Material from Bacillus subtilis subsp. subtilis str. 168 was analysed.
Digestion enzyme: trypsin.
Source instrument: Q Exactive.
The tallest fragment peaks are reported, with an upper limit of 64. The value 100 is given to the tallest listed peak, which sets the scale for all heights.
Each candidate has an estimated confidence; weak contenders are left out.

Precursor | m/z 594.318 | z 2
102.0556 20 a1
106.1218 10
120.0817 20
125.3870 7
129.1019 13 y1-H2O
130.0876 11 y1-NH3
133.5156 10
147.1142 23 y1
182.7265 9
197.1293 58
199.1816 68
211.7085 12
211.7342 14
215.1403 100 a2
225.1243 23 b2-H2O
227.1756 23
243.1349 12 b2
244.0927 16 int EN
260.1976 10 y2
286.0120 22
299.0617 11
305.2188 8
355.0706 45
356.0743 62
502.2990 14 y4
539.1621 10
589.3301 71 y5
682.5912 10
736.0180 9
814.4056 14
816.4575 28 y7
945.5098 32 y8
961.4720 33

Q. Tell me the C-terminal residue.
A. K = lysine.

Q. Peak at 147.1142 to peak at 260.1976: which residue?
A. For a gap of 113.0834, the match is leucine or isoleucine (L/I), with residue mass 113.0841.

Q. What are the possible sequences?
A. ELENLSNQLK [high]

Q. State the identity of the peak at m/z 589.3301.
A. The signal at m/z 589.3301 is annotated y5: the last 5 residues (SNQLK), charge 1+.

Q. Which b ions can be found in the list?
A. b2.

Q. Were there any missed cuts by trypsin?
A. It has none.

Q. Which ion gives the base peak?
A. The m/z 215.1403 peak is a2, meaning the first 2 residues (EL), charge 1+, minus CO.